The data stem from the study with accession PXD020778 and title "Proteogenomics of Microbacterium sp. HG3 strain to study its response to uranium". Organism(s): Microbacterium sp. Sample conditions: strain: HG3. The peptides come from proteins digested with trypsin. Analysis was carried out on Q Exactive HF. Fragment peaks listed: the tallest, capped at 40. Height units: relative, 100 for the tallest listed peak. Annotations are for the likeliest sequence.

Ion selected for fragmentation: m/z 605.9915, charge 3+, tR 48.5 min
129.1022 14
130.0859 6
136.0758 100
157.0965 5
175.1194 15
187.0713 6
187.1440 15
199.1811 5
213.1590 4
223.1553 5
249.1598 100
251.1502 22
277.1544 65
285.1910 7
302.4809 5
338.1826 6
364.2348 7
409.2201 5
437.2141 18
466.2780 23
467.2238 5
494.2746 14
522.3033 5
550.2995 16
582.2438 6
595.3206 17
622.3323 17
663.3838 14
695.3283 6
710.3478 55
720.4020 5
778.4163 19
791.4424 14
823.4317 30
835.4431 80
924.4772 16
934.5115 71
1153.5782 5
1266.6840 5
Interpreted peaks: 466.2780 = y3; 595.3206 = y4; 710.3478 = y5; 823.4317 = y6; 924.4772 = y7; 1153.5782 = y10; 187.0713 = b2; 437.2141 = b4; 550.2995 = b5; 663.3838 = b6; 720.4020 = b7; 791.4424 = b8; 129.1022 = y1-H2O; 130.0859 = y1-NH3; 409.2201 = a4; 522.3033 = a5; 223.1553 = internal LH-CO; 251.1502 = internal LH; 364.2348 = internal LHL; 136.0758 = imm. Y
Sequence: GELHLIGATTLDEYRK (99%)
Error: +0.0 ppm; Matched intensity: 46%; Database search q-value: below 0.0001; From protein: Chaperone protein ClpB (clpB_1, A0A4Y4B7Q1); Location: 311-326; Measured neutral mass: 1814.953 Da
Further peaks fit a co-eluting peptide: YLVGGVQGVYR, charge 2, m/z 605.83; its peaks: 175.1194 = y1; 277.1544 = b2; 338.1826 = y2; 494.2746 = y4; 622.3323 = y5; 778.4163 = y7; 835.4431 = y8; 934.5115 = y9